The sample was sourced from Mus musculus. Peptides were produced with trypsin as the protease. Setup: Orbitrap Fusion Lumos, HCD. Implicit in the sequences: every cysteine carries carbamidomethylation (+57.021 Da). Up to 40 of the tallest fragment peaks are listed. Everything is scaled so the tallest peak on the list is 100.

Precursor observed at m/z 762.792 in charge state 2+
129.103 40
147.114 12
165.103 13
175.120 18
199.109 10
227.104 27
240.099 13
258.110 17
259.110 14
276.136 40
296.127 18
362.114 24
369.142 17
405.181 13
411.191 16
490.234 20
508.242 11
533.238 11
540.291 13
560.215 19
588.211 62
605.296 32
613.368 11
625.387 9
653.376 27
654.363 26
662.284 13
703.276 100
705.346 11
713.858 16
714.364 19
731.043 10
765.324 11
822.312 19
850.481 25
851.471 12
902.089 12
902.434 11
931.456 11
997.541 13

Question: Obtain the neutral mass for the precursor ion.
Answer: Result 1523.569 Da; calc: (m/z − 1.00728) × 2.

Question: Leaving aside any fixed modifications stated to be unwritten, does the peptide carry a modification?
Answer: Yes, it is modified: phosphorylation on S9.

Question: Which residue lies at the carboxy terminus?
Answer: That is proline (P).

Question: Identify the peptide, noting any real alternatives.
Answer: FQEQECPPS[Phospho]PEP, confident

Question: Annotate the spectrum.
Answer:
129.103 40 ?
147.114 12 ?
165.103 13 ?
175.120 18 ?
199.109 10 ?
227.104 27 y2-18
240.099 13 int. QE-18
258.110 17 int. QE
259.110 14 b2-17
276.136 40 b2
296.127 18 ?
362.114 24 int. PPS[Phospho]
369.142 17 ?
405.181 13 b3
411.191 16 y4-98
490.234 20 ?
508.242 11 y5-98
533.238 11 b4
540.291 13 ?
560.215 19 ?
588.211 62 y5-18
605.296 32 y6-98
613.368 11 ?
625.387 9 ?
653.376 27 ?
654.363 26 ?
662.284 13 b5
703.276 100 y6
705.346 11 ?
713.858 16 ?
714.364 19 ?
731.043 10 ?
765.324 11 y7-98
822.312 19 b6
850.481 25 ?
851.471 12 ?
902.089 12 ?
902.434 11 ?
931.456 11 ?
997.541 13 ?

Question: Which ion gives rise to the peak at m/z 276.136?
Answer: The peak at m/z 276.136 comes from b2, that is, the first 2 residues (FQ), charge 1+.

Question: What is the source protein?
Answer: Ras-related protein R-Ras2 (Rras2, P62071), residues 178 to 189.